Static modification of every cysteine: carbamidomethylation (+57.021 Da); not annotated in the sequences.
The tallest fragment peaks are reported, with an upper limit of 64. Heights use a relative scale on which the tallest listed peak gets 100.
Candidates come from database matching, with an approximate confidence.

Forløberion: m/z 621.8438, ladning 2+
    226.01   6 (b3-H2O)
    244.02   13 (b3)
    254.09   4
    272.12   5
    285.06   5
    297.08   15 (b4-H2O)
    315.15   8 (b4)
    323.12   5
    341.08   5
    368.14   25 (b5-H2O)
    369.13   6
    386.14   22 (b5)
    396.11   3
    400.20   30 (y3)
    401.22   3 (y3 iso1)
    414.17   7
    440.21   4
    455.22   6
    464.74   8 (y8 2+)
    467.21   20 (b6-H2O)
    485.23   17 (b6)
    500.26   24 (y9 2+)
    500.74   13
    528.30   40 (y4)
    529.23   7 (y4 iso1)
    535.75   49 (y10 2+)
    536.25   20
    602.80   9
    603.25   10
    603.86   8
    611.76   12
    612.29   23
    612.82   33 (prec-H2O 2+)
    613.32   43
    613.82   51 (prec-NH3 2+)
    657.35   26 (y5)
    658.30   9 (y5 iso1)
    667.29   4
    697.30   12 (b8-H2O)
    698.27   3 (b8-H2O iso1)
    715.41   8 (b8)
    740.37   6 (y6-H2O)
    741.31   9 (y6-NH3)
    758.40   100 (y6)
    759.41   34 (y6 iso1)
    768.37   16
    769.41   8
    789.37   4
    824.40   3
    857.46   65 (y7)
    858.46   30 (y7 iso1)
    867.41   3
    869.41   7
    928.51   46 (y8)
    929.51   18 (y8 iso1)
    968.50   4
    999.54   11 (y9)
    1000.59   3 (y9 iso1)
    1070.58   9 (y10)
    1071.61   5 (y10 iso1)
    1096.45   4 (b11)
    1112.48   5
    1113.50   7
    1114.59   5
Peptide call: TAAAAVTEQPRK
Estimated confidence: confident
Elemental formula: C52H91N17O18; Precursor mass error: +0.2 ppm; Explained intensity: 75%; Bond coverage: 9 of 11; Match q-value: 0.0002; Source protein: Uncharacterized protein (BAE27_06965, A0A1E7YNC0); Measured neutral mass: 1241.673 Da; Order taken from the database: T1-A2, P10-R11

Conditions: The sample derives from Acidithiobacillus caldus. Experimental condition: material: planktonic cells. Protein digestion was performed with trypsin. Instrument of acquisition: LTQ Orbitrap Elite. Fragments were measured at unit resolution, so match them within 0.5 m/z.